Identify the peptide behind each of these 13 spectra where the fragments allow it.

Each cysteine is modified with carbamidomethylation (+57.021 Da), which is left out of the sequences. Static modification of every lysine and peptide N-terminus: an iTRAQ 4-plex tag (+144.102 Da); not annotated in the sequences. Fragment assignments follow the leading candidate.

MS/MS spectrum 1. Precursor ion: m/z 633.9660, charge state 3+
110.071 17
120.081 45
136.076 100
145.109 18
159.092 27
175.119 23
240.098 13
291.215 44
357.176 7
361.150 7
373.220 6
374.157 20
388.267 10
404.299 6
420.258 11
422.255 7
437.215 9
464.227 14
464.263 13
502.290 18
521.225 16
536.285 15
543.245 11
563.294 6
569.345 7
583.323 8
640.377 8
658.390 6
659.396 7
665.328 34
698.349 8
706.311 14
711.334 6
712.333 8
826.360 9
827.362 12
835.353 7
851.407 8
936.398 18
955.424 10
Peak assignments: 110.07 is imm(H), 136.08 is imm(Y), 145.11 is whole tag, 159.09 is imm(W), 175.12 is y1, 437.22 is b2, 536.29 is b3, 543.25 is y4, 665.33 is b4, 706.31 is y5, 835.35 is y6, 851.41 is b5, 936.40 is y7
Best hit: YEVEWITEYACHR, probability 0.99

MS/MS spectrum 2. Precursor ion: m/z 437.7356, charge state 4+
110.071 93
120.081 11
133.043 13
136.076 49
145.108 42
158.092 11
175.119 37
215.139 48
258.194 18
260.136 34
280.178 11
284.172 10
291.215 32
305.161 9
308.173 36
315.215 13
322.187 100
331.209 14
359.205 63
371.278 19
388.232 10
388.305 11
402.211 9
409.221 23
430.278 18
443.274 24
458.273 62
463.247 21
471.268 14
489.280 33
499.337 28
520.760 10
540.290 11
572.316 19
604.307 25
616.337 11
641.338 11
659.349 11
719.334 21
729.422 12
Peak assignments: 110.07 is imm(H), 120.08 is imm(F), 145.11 is whole tag, 158.09 is y1-NH3, 175.12 is y1, 260.14 is b1, 305.16 is y2-NH3, 322.19 is y2, 331.21 is a2, 359.21 is b2, 388.23 is int(KD), 430.28 is a3, 458.27 is b3, 463.25 is y6²⁺, 471.27 is int(SEK-H2O), 489.28 is int(SEK), 520.76 is y7²⁺, 604.31 is int(DSEK)
Best hit: DVVHIDSEKDFR, probability 0.99

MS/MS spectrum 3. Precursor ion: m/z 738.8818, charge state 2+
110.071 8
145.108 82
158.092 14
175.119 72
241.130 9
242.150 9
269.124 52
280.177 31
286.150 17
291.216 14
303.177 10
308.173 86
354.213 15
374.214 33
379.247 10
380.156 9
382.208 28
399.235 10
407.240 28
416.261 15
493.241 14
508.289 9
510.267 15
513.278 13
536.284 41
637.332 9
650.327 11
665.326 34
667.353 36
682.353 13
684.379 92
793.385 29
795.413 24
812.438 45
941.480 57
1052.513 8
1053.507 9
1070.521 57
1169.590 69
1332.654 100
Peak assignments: 145.11 is whole tag, 158.09 is y1-NH3, 175.12 is y1, 242.15 is int(LQ), 269.12 is int(PGN), 280.18 is a1, 286.15 is y2-NH3, 303.18 is y2, 308.17 is b1, 379.25 is a2, 382.21 is int(PGNL), 399.24 is y3-NH3, 407.24 is b2, 416.26 is y3, 508.29 is a3, 510.27 is int(PGNLQ), 513.28 is y4-NH3, 536.28 is b3, 637.33 is a4, 665.33 is b4, 667.35 is y6-NH3, 684.38 is y6, 793.39 is b5, 795.41 is y7-NH3, 812.44 is y7, 941.48 is y8, 1052.51 is y9-H2O, 1053.51 is y9-H2O M+1, 1070.52 is y9, 1169.59 is y10
Best hit: YVEEQPGNLQR, probability 0.99

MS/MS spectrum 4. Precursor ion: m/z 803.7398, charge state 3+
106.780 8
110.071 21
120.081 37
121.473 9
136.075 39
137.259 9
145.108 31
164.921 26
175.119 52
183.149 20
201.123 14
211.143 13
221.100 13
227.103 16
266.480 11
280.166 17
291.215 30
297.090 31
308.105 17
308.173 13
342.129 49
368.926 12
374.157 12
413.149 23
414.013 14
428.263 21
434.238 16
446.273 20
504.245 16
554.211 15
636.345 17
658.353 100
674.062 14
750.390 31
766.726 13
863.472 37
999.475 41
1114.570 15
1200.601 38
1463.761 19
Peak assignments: 136.08 is imm(Y), 145.11 is whole tag, 175.12 is y1, 183.15 is int(PL-CO), 201.12 is int(LS), 211.14 is int(PL), 227.10 is int(PE), 342.13 is int(DPE), 428.26 is b3-H2O, 434.24 is y3-NH3, 446.27 is b3, 554.21 is int(PDPED), 636.35 is y5, 658.35 is b5, 750.39 is y6, 863.47 is y7, 999.48 is b8, 1200.60 is y10
Best hit: LTSPDPEDPLSSYINANYIR, probability 0.90

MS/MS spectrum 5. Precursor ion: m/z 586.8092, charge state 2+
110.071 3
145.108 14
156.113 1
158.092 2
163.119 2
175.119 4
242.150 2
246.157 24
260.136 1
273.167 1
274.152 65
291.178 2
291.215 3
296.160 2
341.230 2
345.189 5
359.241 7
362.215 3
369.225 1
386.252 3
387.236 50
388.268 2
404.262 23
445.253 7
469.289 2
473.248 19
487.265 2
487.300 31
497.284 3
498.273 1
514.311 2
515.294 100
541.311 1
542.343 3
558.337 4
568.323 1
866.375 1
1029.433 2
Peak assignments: 145.11 is whole tag, 158.09 is y1-NH3, 175.12 is y1, 246.16 is b1
Best hit: TDNLPNQAR, probability 0.60

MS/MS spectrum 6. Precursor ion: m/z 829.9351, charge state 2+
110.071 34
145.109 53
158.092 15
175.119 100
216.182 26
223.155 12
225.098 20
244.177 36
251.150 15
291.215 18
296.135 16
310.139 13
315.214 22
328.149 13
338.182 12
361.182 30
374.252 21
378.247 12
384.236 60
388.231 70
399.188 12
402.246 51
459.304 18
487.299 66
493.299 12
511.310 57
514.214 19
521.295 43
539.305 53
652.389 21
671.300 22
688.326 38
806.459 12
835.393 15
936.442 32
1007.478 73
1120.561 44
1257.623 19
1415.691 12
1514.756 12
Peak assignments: 110.07 is imm(H), 145.11 is whole tag, 158.09 is y1-NH3, 175.12 is y1, 216.18 is a1, 223.16 is int(HL-CO), 225.10 is int(SH), 244.18 is b1, 251.15 is int(HL), 296.14 is int(ASH), 310.14 is int(PTE-H2O), 315.21 is b2, 328.15 is int(PTE), 338.18 is int(SHL), 361.18 is y3, 374.25 is a3, 384.24 is b3-H2O, 399.19 is int(PTEA), 402.25 is b3, 511.31 is a4, 514.21 is int(PTEAD), 521.30 is b4-H2O, 539.31 is b4, 652.39 is b5, 671.30 is y6-NH3, 688.33 is y6, 806.46 is b7-H2O, 835.39 is y7, 936.44 is y8, 1007.48 is y9, 1120.56 is y10, 1257.62 is y11, 1415.69 is y13
Best hit: VASHLATFPTEADR, probability 0.99

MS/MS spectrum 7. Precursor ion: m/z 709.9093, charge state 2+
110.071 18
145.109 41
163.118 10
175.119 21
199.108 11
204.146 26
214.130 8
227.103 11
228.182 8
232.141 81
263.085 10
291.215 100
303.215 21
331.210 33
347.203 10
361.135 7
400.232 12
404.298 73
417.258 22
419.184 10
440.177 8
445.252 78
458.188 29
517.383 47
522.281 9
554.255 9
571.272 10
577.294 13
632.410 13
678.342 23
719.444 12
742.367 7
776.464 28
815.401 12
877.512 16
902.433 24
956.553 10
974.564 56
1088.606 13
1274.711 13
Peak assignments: 145.11 is whole tag, 199.11 is int(PT), 204.15 is a1, 232.14 is b1, 291.22 is y1, 303.22 is a2, 331.21 is b2, 361.14 is int(TGSD), 404.30 is y2, 417.26 is a3, 445.25 is b3, 458.19 is int(PTGSD), 517.38 is y3, 571.27 is int(PTGSDI), 632.41 is y4, 719.44 is y5, 776.46 is y6, 877.51 is y7, 902.43 is b8, 956.55 is y8-H2O, 974.56 is y8, 1088.61 is y9
Best hit: SVNPTGSDILK, probability 0.99

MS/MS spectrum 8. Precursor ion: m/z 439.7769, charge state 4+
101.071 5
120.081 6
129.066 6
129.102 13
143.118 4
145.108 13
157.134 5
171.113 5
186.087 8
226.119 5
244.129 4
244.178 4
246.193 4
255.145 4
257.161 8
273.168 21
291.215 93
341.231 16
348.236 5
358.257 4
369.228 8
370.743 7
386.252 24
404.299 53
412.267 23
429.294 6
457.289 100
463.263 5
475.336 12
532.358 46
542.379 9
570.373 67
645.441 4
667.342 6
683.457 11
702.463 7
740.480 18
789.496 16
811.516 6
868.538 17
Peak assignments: 101.07 is imm(Q), 129.07 is int(GA), 143.12 is int(IG-CO), 145.11 is whole tag, 171.11 is int(IG), 186.09 is int(GAG), 226.12 is int(GVS-H2O), 244.13 is int(GVS), 273.17 is b1, 291.22 is y1, 358.26 is a2, 369.23 is b2-NH3, 386.25 is b2, 404.30 is y2, 429.29 is a3, 457.29 is b3, 475.34 is y3, 532.36 is y4, 542.38 is a4, 570.37 is b4, 645.44 is y5, 683.46 is b5, 702.46 is y6, 740.48 is b6, 789.50 is y7, 811.52 is b7, 868.54 is b8
Best hit: QIAIIGAGVSGLGAIK, probability 0.99

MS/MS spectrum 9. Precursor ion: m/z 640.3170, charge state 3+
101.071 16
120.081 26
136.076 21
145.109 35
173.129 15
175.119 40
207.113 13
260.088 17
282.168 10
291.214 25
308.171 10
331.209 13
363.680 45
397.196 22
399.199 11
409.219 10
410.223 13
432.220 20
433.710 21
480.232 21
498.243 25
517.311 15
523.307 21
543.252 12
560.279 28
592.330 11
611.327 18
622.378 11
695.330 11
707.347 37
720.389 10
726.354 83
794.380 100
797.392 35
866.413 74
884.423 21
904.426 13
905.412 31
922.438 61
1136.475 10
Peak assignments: 101.07 is imm(Q), 120.08 is imm(F), 145.11 is whole tag, 175.12 is y1, 282.17 is b1, 363.68 is b5²⁺, 397.20 is b2, 399.20 is b6²⁺, 432.22 is y3, 433.71 is b7-H2O²⁺, 480.23 is b3-H2O, 498.24 is b3, 543.25 is y4-NH3, 560.28 is y4, 611.33 is b4, 707.35 is y5, 726.35 is b5, 794.38 is y6, 797.39 is b6, 866.41 is b7-H2O, 884.42 is b7, 904.43 is y7-H2O, 905.41 is y7-NH3, 922.44 is y7
Best hit: HDTLDASLQSFQQER, probability 0.99

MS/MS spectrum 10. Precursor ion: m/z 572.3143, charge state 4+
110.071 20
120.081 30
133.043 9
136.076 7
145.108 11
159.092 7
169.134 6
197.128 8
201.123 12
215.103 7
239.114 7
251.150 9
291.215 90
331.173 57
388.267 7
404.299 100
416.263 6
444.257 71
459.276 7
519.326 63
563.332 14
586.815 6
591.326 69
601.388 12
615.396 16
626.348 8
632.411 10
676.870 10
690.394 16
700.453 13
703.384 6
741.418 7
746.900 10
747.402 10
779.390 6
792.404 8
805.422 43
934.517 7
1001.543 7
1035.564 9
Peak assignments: 110.07 is imm(H), 120.08 is imm(F), 133.04 is imm(C(cam)), 145.11 is whole tag, 169.13 is int(PV-CO), 197.13 is int(PV), 215.10 is int(VD), 239.11 is int(HT), 251.15 is int(LH), 291.22 is y1, 331.17 is b2, 404.30 is y2, 416.26 is a3, 444.26 is b3, 519.33 is y3, 563.33 is a4, 586.82 is y9²⁺, 591.33 is b4, 626.35 is b10²⁺, 632.41 is y4, 676.87 is b11²⁺, 690.39 is b5, 703.38 is b12-H2O²⁺, 741.42 is y12²⁺, 792.40 is b13²⁺, 805.42 is b6, 934.52 is y7, 1001.54 is b8, 1035.56 is y8
Best hit: ADIFVDPVLHTACALDIK, probability 0.99

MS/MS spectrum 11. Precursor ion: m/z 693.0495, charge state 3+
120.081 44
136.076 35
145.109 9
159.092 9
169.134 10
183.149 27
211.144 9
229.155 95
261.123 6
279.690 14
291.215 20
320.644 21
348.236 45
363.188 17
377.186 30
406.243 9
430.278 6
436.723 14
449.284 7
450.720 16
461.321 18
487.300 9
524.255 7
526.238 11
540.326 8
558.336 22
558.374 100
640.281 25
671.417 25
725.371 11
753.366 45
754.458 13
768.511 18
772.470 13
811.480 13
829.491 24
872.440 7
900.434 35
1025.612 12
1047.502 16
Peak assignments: 120.08 is imm(F), 136.08 is imm(Y), 145.11 is whole tag, 183.15 is int(PI-CO), 211.14 is int(PI), 261.12 is int(YP), 279.69 is y4²⁺, 291.22 is y1, 320.64 is b4²⁺, 348.24 is y2, 377.19 is b5²⁺, 450.72 is b6²⁺, 461.32 is y3, 524.26 is b7²⁺, 526.24 is b3, 558.37 is y4, 640.28 is b4, 725.37 is a5, 753.37 is b5, 768.51 is y6, 872.44 is a6, 900.43 is b6, 1047.50 is b7
Best hit: EHDNLFFVYPIPLGK, probability 0.99

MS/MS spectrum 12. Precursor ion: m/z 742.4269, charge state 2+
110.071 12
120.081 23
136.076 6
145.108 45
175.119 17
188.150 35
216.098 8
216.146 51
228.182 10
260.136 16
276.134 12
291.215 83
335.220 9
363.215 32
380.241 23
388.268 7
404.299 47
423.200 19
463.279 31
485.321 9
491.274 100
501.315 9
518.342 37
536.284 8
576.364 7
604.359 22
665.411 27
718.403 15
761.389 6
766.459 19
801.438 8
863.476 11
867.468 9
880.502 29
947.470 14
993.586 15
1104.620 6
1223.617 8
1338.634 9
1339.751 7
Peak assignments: 120.08 is imm(F), 145.11 is whole tag, 188.15 is a1, 216.10 is int(NT), 216.15 is b1, 276.13 is int(FQ), 291.22 is y1, 335.22 is a2, 363.22 is b2, 404.30 is y2, 463.28 is a3, 491.27 is b3, 501.32 is y3-NH3, 518.34 is y3, 576.36 is a4, 604.36 is b4, 665.41 is y4, 718.40 is b5, 766.46 is y5, 801.44 is b6-H2O, 863.48 is y6-NH3, 880.50 is y6, 993.59 is y7, 1104.62 is y8-NH3
Best hit: AFQINTFNLK, probability 0.99

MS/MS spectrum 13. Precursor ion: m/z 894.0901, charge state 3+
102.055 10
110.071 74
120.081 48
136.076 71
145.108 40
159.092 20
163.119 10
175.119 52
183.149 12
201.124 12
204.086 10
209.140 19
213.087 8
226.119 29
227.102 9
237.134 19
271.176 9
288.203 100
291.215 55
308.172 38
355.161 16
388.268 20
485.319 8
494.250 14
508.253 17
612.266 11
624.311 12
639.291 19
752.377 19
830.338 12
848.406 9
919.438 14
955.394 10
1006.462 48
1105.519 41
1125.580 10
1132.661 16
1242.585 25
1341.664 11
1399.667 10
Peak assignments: 102.06 is imm(E), 110.07 is imm(H), 136.08 is imm(Y), 145.11 is whole tag, 159.09 is imm(W), 175.12 is y1, 209.14 is int(VH-CO), 226.12 is int(PQ), 237.13 is int(VH), 271.18 is y2-NH3, 288.20 is y2, 308.17 is b1, 355.16 is int(PQE), 494.25 is b2, 612.27 is int(PQEAGE), 848.41 is b5, 919.44 is b6, 1006.46 is y8, 1105.52 is b8, 1242.59 is y10, 1341.66 is y11
Best hit: YWPQEAGEYAVHVLCNSEDIR, probability 0.99

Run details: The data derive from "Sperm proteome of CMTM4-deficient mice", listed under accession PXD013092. Source organism: Mus musculus. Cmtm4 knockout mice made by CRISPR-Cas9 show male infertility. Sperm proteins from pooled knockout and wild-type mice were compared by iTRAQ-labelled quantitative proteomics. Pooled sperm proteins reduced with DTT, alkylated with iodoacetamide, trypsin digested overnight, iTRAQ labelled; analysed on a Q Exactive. The sample: material: sperm; itraq mix: Cmtm4 knockout and wild type. Proteins were proteolysed with trypsin. Spectrometer: Q Exactive.